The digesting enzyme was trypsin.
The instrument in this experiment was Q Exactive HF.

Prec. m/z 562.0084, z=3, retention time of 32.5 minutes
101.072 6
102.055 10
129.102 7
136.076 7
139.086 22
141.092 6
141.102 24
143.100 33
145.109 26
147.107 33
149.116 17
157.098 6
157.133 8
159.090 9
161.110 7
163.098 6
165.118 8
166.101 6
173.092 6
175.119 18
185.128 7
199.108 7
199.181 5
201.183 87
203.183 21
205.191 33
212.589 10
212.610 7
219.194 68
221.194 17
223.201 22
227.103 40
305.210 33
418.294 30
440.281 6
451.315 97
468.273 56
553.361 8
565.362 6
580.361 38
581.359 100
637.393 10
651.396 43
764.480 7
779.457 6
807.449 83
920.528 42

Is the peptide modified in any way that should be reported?
Yes, it bears an iTRAQ 8-plex tag on the N-terminus and an iTRAQ 8-plex tag on K9.

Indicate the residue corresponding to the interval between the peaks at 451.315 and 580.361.
Difference 129.046, in line with glutamate (E) (residue mass 129.043).

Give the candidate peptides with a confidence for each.
1) [+304.2054]-YLPELLAEK[+304.2054] (confidence 0.99)

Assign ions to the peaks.
451.315 y1, 580.361 y2, 651.396 y3, 764.480 y4, 468.273 b1, 581.359 b2, 807.449 b4, 920.528 b5, 440.281 a1, 553.361 a2, 779.457 a4, 157.133 internal-LA-CO, 185.128 internal-LA, 199.108 internal-PE-CO, 227.103 internal-PE, 102.055 Imm-E, 136.076 Imm-Y, 305.210 whole tag

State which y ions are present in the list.
y1, y2, y3 and y4.

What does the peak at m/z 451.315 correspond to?
That peak, m/z 451.315, is y1: the last residue (K), charge 1+.

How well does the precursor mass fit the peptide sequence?
The calculated m/z is 562.0096, so the error is -2.1 ppm.